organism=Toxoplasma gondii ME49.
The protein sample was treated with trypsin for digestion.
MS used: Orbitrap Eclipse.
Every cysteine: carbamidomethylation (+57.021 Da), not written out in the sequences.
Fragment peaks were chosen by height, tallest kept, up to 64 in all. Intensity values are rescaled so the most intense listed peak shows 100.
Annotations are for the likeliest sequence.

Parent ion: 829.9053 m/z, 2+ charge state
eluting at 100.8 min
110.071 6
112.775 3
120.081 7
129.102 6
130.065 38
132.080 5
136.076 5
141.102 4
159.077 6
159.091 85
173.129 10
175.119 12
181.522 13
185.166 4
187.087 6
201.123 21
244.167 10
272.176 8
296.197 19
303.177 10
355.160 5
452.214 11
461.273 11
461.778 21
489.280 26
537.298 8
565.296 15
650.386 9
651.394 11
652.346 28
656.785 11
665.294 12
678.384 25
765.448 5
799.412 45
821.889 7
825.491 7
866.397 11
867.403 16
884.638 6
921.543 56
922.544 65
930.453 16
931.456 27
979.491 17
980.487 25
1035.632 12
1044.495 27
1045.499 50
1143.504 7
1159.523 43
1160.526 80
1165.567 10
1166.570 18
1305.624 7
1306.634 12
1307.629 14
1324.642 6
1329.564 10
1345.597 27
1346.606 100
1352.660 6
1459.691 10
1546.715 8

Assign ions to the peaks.
120.08 Imm-F; 136.08 Imm-Y; 159.09 Imm-W; 173.13 a2; 175.12 y1; 201.12 b2; 296.20 b3-H2O; 303.18 y2; 489.28 y4; 652.35 y5; 799.41 y6; 930.45 y7; 1044.50 y8; 1159.52 y9; 1345.60 y10

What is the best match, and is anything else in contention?
LSIWDNMFYSVQR - 0.99

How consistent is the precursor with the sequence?
Compared with the calculated m/z (829.9034), the error amounts to +2.3 ppm.